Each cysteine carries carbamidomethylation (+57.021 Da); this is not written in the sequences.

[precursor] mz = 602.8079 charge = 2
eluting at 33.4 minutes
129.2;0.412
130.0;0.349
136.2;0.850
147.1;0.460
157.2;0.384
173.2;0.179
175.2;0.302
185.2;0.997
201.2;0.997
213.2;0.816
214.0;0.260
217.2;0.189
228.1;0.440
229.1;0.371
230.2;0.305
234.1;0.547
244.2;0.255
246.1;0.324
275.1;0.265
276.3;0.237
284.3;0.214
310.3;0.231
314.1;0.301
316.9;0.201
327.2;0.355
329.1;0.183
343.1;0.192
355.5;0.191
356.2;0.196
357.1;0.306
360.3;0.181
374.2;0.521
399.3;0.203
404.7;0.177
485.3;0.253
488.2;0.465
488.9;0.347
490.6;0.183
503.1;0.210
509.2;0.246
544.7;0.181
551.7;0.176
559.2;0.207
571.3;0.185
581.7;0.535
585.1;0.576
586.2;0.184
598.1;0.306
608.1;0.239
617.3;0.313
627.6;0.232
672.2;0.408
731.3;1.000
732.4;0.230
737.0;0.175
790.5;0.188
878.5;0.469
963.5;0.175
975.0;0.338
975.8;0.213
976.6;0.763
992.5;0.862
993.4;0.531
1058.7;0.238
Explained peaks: 175.2 is y1 | 246.1 is y2 | 374.2 is y4 | 503.1 is y5 | 617.3 is y6 | 731.3 is y7 | 878.5 is y8 | 992.5 is y9 | 213.2 is b2 | 327.2 is b3 | 157.2 is y1-H2O | 228.1 is y2-H2O | 356.2 is y4-H2O | 310.3 is b3-NH3 | 571.3 is b5-NH3 | 185.2 is a2 | 732.4 is y7+i | 993.4 is y9+i
What it could be:
* LVNFNNEGAAR, 0.99
Modifications: none | Formula: C51H81N17O17 | Precursor error: +1.3 ppm | Explained intensity: 37% | Bond coverage: 8 of 10 | Residues the ladder does not order: L1-V2, G8-A9

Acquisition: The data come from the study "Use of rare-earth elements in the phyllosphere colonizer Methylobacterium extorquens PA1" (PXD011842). The sample was obtained from Methylorubrum extorquens PA1. Conditions of this sample: strain: PA1; material: bacterial cells. The protease here was trypsin. Instrument used: Orbitrap Fusion. Fragmentation used: HCD. Fragment tolerance: 0.5 m/z.